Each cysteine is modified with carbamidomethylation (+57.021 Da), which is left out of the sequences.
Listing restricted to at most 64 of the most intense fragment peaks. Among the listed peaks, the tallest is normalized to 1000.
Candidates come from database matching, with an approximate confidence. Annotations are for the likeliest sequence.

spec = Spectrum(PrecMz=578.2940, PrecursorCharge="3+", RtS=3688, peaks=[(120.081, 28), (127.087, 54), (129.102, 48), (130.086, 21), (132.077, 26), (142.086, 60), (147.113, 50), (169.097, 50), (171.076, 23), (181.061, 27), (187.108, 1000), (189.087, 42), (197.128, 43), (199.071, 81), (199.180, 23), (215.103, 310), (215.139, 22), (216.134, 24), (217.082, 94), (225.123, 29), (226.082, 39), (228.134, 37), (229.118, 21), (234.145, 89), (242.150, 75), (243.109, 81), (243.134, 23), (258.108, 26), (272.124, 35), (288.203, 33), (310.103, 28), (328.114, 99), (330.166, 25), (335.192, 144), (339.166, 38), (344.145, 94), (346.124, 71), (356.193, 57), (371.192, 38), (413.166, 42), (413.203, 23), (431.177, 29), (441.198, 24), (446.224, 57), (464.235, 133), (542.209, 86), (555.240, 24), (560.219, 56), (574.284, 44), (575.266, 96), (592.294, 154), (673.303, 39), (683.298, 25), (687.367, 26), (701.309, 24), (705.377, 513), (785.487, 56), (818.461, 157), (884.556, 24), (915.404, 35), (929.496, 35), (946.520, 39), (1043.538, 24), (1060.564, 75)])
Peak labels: y1-H2O (129.102) | y1-NH3 (130.086) | y1 (147.113) | int TS-H2O (171.076) | a2 (187.108) | int TS (189.087) | int ES-H2O (199.071) | b2 (215.103) | int Q[Deamidated]I-CO (215.139) | y2-H2O (216.134) | int ES (217.082) | int IN (228.134) | int VE (229.118) | y2 (234.145) | int QI (242.150) | int NQ (243.109) | int Q[Deamidated]I (243.134) | int QE (258.108) | int ESQ[Deamidated]-H2O (328.114) | int SQ[Deamidated]I (330.166) | y3 (335.192) | b3 (344.145) | int ESQ[Deamidated] (346.124) | int INQ (356.193) | int LQE (371.192) | b4-H2O (413.166) | b4 (431.177) | y4-H2O (446.224) | y4 (464.235) | b5-H2O (542.209) | b5 (560.219) | y5-H2O (574.284) | y5-NH3 (575.266) | y5 (592.294) | b6 (673.303) | y6-H2O (687.367) | y6 (705.377) | y7 (818.461) | b8 (915.404) | y8-NH3 (929.496) | y8 (946.520) | y9-NH3 (1043.538) | y9 (1060.564)
Likeliest peptide: DVESQ[Deamidated]INQILQETSK
Match confidence: firm, 99%
Modified residues: deamidation on Q5; Elemental formula: C72H121N19O30; Share of listed intensity explained: 86%; Bonds covered: 13 of 14; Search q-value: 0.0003; Taxon: Acetivibrio thermocellus; Measured neutral mass: 1731.860 Da; Stretches of unproven order: D1-V2

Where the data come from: Conditions of this sample: organism: SEM1b microbial consortium (Ruminiclostridium thermocellum, Coprothermobacter proteolyticus, Methanothermobacter thermautotrophicus and others); material: cells from culture; medium: spruce cellulose medium; time: 23 h. The enzyme used for digestion was trypsin. Which instrument and fragmentation? Q Exactive and HCD.